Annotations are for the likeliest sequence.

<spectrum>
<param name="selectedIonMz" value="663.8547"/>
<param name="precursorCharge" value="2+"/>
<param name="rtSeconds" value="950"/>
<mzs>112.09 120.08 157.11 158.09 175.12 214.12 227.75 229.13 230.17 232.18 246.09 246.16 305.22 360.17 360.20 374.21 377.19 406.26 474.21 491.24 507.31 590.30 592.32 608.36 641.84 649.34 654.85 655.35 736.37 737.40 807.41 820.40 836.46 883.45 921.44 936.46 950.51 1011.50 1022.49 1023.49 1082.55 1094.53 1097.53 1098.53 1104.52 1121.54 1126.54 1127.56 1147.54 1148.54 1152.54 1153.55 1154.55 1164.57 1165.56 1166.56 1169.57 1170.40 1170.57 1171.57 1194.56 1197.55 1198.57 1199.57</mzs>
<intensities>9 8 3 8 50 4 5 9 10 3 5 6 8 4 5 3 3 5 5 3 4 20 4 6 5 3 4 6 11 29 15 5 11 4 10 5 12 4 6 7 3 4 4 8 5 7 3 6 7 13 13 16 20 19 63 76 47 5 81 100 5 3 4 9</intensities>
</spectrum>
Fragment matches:
- y1 +R, 175.12
- y2 +A, 246.16
- y3 +M, 377.19
- y4 +N, 491.24
- y5 +V, 590.30
- y7 +TE, 820.40
- y8 +T, 921.44
- b1 +[TMTpro]-T, 406.26
- b2 +T, 507.31
- b3 +T, 608.36
- b4 +E, 737.40
- b5 +V, 836.46
- b6 +N, 950.51
- y1-H2O, 157.11
- y1-NH3, 158.09
- y2-NH3, 229.13
- y3-NH3, 360.17
- y4-NH3, 474.21
- p-H2O²⁺, 654.85
- p-NH3²⁺, 655.35
- immonium R-NH3, 112.09
- whole tag, 305.22
Interpretation: [TMTpro]-TTTEVNMAR - almost certain, 99%
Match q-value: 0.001 | Source protein: Prefoldin subunit 3 (VBP1, P61758) | Residues: 170-178 | Taxon: Homo sapiens | Precursor neutral mass: 1325.695 Da | Termini: one end was not made by the enzyme | Residues the ladder does not order: none

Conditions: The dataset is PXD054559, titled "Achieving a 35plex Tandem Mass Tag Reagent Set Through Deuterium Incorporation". Organism of origin: Homo sapiens. Proteins were subjected to digestion with trypsin. Spectra were acquired by HCD fragmentation.